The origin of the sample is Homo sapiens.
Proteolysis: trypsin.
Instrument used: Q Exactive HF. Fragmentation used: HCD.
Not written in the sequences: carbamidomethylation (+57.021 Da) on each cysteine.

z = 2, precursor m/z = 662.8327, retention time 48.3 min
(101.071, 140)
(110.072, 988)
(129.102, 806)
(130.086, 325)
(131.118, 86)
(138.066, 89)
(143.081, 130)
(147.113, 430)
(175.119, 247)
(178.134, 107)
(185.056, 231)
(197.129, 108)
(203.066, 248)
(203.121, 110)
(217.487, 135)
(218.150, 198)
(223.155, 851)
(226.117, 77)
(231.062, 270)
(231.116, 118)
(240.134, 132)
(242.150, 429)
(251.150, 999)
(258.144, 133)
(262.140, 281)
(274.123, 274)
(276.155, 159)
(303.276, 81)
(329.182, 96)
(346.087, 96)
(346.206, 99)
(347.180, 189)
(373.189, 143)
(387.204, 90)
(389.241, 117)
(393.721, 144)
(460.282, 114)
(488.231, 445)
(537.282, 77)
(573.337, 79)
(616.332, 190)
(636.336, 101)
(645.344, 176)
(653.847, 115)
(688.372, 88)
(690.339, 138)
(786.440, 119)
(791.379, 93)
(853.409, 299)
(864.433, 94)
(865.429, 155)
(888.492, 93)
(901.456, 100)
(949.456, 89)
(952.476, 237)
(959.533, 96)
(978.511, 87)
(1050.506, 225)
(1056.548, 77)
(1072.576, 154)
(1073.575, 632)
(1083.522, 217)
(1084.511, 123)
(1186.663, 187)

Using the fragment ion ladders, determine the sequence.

Precursor (2+) at m/z 662.8327: neutral mass 1323.651 Da.

y fragments, read from the C-terminus, starting with one water and one proton (19.018):
y1 147.113: +128.095 = K
y? 460.282: +313.169 = unidentified residues
y? 690.339: +230.057 = tentatively D + D
y? 853.409: +163.070 = Y
y? 952.476: +99.067 = V
y? 1083.522: +131.046 = M
From the last y ion to the whole peptide (MH+): 241.14 = perhaps L/I + Q (order unknown)

b ions read from the N-terminal end; the starting point is a proton (1.007):
b2 143.081: +142.074 = tentatively A + A
b3 242.150: +99.069 = V
b4 373.189: +131.039 = M

Together the steps give [142.074 Da]VMVY[230.057 Da][313.169 Da]K, with each open stretch written as its mass.

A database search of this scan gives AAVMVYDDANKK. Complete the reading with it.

142.074: AA, 142.074 by calculation
230.057: DD, 230.054 by calculation
313.169: ANK, 313.175 by calculation
Its calculated mass is 1323.649 Da, and the precursor gives 1323.651.

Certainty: firm, 99%
Ions assigned:
- y1-H2O+, 129.102
- y1-NH3+, 130.086
- b2+, 143.081
- y1+, 147.113
- b3+, 242.150
- b4+, 373.189
- y4+, 460.282
- y6+, 690.339
- y7+, 853.409
- y8+, 952.476
- y9+, 1083.522
Looks chimeric with: HLNATVNNLQAK, charge 2, m/z 661.86; its peaks: y2+ 218.150, b2+ 251.150, y3+ 346.206, y5+ 573.337, y7+ 786.440, b8+ 864.433, y10+ 1072.576